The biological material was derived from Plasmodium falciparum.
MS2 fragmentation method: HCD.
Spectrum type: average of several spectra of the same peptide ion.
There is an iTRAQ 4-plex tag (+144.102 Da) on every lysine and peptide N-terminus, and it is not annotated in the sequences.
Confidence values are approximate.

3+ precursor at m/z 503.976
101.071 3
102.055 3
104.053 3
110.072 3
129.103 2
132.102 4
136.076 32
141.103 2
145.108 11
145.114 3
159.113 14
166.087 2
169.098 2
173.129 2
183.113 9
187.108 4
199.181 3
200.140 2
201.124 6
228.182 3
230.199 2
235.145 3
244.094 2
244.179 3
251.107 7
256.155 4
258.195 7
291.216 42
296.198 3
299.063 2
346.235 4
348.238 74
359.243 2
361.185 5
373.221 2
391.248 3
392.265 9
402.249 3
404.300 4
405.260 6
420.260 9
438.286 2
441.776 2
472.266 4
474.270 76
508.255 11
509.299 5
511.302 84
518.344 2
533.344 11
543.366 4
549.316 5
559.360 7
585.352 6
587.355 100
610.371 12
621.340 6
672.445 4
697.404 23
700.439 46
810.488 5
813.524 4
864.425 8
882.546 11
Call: LTDLIISVYGK - 0.99
Chemical formula: C65[13C]6H120N14[15N]2O19
Theoretical neutral mass: 1508.9058 Da
Residues the ladder does not order: none
Peak labels:
b4	587.355
y3	511.302
b3	474.270
y2	348.238
b5	700.439
y1	291.216
immonium Y	136.076
y5	697.404
internal-SV-CO	159.113
y4	610.371
whole tag	145.108
b7-H2O	882.546
internal-IS-H2O	183.113
a4	559.360
b1	258.195
internal-IS	201.124
y6	810.488
a5	672.445
y3^2	256.155
b6	813.524
internal-SV	187.108
a1	230.199
internal-IS-CO	173.129
internal-SV-H2O	169.098
b2	359.243